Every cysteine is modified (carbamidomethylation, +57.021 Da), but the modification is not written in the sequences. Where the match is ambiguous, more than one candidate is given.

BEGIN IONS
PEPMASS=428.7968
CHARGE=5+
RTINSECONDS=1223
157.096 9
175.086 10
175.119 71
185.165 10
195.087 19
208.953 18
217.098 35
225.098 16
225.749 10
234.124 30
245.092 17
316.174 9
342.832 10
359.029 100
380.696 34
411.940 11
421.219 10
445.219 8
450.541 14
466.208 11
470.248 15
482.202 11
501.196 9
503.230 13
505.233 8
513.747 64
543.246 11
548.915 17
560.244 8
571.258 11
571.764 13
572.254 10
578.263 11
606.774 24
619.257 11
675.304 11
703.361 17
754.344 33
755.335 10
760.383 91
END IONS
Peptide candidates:
1. FNFSHGTHADHEERYHR (prob. 0.99)
PTMs: none | Theoretical neutral mass: 2138.9419 Da | Precursor error: +2.7 ppm | Backbone bonds with an ion: 10 of 16 | Protein match: Pyruvate kinase (pyk, A0ABY6IF33) | Species: Streptomyces peucetius | Measured neutral mass: 2138.948 Da | Residues whose order the peaks leave open: F1-S4, G6-T7, R14-H16
Assignments: 175.119: y1+, 316.174: y4++, 760.383: y5+, 380.696: y5++, 445.219: y6++, 513.747: y7++, 342.832: y7+++, 571.258: y8++, 606.774: y9++, 675.304: y10++, 450.541: y10+++, 754.344: y12++, 503.230: y12+++, 548.915: y13+++, 505.233: y7-NH3++, 245.092: b2-NH3+, 234.124: a2+, 195.087: int. HG, 225.098: int. SH, 571.764: y8++ isotope

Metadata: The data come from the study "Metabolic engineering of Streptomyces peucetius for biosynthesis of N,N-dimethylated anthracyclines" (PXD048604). The material is from Streptomyces peucetius subsp. caesius. The industrial Streptomyces peucetius strain G001 was engineered with aclarubicin and rhodomycin pathway genes and a dnrS deletion to produce N,N-dimethylated anthracyclines. Label-free quantitative proteomics of the engineered strain MAG304, grown in E1 medium and harvested after 2, 3 or 4 days, was used to check whether the P450 DoxA is abundant enough. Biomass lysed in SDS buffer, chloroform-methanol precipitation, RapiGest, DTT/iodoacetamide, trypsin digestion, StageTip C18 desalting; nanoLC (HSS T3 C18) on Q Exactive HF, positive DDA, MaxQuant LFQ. Digestion protease: trypsin. Recorded with HCD fragmentation (instrument: Q Exactive HF).